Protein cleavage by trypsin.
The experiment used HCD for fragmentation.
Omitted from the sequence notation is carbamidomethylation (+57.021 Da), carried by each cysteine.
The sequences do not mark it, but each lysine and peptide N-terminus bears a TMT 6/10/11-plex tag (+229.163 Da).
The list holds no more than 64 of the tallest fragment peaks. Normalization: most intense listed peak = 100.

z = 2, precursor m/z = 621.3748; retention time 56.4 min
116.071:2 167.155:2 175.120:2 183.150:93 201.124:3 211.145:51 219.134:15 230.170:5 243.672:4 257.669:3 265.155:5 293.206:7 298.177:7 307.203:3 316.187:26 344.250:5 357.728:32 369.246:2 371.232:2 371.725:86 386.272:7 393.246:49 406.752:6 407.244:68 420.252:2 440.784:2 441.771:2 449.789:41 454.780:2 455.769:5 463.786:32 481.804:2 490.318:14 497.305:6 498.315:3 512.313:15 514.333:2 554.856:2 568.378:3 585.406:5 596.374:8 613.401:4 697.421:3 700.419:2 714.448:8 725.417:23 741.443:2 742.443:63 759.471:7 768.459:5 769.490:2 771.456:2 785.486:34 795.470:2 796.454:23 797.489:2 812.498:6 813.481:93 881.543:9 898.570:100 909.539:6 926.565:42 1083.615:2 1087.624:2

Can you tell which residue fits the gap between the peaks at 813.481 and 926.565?
Measured gap 113.084 versus residue mass 113.084: a match to leucine or isoleucine (L/I).

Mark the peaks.
219.134: y2 +LS
316.187: y3 +P
386.272: b1 +R
514.333: b2 +Q
613.401: b3 +V
742.443: b4 +E
371.725: b4++
813.481: b5 +A
407.244: b5++
926.565: b6 +I
463.786: b6++
512.313: b7++ +P
201.124: y2-H2O
298.177: y3-H2O
497.305: b2-NH3
596.374: b3-NH3
725.417: b4-NH3
795.470: b5-H2O
796.454: b5-NH3
909.539: b6-NH3
454.780: b6-H2O++
585.406: a3
714.448: a4
785.486: a5
898.570: a6
183.150: internal-IP-CO
211.145: internal-IP
230.170: intact tag

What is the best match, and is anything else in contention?
RQVEAIPLS, 0.99

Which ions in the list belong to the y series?
y2 and y3.

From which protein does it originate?
Protoporphyrinogen oxidase (Ppox, Q9U8D0), residues 467 to 475.